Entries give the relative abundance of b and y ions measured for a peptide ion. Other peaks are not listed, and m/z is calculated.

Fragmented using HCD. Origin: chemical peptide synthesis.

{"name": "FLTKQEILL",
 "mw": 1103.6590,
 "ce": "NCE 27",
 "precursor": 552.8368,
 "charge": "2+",
 "m_z": [132.102, 245.186, 261.160, 362.207, 374.205, 430.747, 487.289, 490.302, 618.361, 743.466, 747.404, 844.514, 860.488, 957.598, 973.572],
 "ab": [220, 410, 160, 20, 90, 120, 20, 10, 40, 40, 430, 320, 1000, 30, 270],
 "ion": ["y1", "y2", "b2", "b3", "b6++", "b7++", "b8++", "b4", "b5", "y6", "b6", "y7", "b7", "y8", "b8"]}

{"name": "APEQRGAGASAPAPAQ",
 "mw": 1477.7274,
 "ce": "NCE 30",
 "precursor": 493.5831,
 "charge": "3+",
 "m_z": [147.076, 169.097, 218.114, 298.140, 315.166, 384.193, 463.228, 498.746, 547.273, 582.791, 631.318, 838.417, 925.449, 996.486, 1164.576],
 "ab": [1000, 270, 170, 60, 450, 70, 140, 250, 240, 260, 30, 50, 110, 340, 110],
 "ion": ["y1", "b2", "y2", "b3", "y3", "b8++", "b10++", "b11++", "b12++", "b13++", "b14++", "b9", "b10", "b11", "b13"]}

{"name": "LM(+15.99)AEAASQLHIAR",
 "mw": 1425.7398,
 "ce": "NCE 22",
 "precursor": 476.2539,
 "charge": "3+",
 "m_z": [175.119, 246.156, 248.653, 261.127, 305.195, 332.164, 359.240, 412.741, 448.259, 461.206, 483.778, 496.299, 534.761, 548.299, 583.817, 609.383, 657.335, 737.442, 824.474, 895.511, 966.548],
 "ab": [10, 30, 20, 230, 10, 50, 40, 40, 70, 20, 180, 80, 10, 150, 1000, 30, 160, 20, 30, 20, 20],
 "ion": ["y1", "y2", "y4++", "b2", "y5++", "b3", "y3", "y7++", "y8++", "b4", "y9++", "y4", "b10++", "y10++", "y11++", "y5", "y12++", "y6", "y7", "y8", "y9"]}